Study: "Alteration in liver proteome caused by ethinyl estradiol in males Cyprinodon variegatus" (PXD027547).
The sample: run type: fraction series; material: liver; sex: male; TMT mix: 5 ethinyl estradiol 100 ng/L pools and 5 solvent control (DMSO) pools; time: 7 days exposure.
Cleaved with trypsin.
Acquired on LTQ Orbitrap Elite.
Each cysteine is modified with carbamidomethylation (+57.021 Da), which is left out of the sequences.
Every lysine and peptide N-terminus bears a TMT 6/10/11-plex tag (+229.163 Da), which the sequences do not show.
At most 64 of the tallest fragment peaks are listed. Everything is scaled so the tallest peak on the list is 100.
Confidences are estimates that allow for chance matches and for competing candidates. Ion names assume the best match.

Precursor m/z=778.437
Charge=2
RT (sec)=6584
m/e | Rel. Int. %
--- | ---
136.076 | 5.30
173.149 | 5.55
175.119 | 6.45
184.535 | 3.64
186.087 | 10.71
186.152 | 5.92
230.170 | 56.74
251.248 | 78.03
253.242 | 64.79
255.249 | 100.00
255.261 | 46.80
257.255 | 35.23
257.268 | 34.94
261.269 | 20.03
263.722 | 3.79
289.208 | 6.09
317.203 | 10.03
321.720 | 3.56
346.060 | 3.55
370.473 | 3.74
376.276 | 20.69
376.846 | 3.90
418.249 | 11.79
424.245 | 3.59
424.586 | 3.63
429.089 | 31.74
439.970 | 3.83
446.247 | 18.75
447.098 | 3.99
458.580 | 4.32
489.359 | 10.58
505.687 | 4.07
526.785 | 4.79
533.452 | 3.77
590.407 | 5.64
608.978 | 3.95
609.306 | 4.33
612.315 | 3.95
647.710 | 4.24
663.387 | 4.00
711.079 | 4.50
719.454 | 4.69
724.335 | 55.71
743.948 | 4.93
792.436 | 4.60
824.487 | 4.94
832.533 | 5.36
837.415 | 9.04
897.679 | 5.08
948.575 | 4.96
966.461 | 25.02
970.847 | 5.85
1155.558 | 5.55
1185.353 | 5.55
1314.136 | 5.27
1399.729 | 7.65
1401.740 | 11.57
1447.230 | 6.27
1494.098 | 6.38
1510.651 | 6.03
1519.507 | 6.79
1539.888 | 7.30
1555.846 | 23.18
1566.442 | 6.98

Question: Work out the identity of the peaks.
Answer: 376.276 y1 +K, 489.359 y2 +I, 590.407 y3 +T, 719.454 y4 +E, 832.533 y5 +L, 317.203 b1 +S, 446.247 b2 +E, 609.306 b3 +Y, 724.335 b4 +D, 837.415 b5 +L, 966.461 b6 +E, 289.208 a1, 418.249 a2, 136.076 imm(Y), 230.170 intact tag

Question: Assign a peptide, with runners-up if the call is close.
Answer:
1) SEYDLETIK, very strong

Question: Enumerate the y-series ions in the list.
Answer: y1, y2, y3, y4 and y5.

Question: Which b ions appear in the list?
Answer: b1, b2, b3, b4, b5 and b6.